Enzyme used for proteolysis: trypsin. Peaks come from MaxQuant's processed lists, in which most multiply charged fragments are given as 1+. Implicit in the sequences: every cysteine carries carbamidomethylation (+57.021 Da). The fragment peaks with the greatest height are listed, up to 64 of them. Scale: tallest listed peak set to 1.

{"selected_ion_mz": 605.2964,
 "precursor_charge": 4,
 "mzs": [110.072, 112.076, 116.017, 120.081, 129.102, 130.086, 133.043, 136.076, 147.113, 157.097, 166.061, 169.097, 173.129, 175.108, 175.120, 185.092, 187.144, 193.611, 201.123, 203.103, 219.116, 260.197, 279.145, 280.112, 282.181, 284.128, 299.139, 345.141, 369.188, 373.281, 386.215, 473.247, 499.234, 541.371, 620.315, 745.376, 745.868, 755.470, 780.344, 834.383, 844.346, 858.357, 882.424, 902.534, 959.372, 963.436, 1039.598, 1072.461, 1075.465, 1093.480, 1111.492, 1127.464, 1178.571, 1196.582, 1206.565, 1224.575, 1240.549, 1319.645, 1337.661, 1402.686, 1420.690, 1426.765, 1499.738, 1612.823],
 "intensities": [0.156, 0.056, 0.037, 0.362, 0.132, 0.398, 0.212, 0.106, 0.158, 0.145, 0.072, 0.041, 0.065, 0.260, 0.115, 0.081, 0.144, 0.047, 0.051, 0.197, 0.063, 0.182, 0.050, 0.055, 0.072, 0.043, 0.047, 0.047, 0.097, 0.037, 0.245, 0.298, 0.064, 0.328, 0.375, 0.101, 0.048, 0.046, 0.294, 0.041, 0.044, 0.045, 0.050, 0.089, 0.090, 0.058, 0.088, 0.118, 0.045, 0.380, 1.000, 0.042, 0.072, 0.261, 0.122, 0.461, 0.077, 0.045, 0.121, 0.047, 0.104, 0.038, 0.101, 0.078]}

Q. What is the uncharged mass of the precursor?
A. 2417.156 Da, which is the difference m/z − 1.00728 multiplied by 4.

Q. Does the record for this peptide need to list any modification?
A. Yes, the peptide is modified: formylation on the N-terminus.

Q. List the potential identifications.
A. (+27.99)-HLHTLDHNDIITSLCFSPNR
Probability: 90%

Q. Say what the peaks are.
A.
immonium H 110.072
immonium F 120.081
immonium C(cam) 133.043
int(SP-28) 157.097
b1 166.061
int(SL-28) 173.129
y1 175.120
int(SP) 185.092
y3^2 193.611
int(SL) 201.123
b2 279.145
y3-17 369.188
y3 386.215
y4 473.247
y5 620.315
y6 780.344
b7 882.424
y8-17 963.436
b9-18 1093.480
b9 1111.492
a10 1196.582
b10-18 1206.565
b10 1224.575
b11-18 1319.645
b11 1337.661
b12-18 1420.690

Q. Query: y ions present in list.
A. y1, y3, y4, y5 and y6.

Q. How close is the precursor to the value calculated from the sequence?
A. From the calculated m/z, 605.2959, an error of +0.8 ppm follows.

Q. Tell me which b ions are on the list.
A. b1, b2, b7, b9, b10 and b11.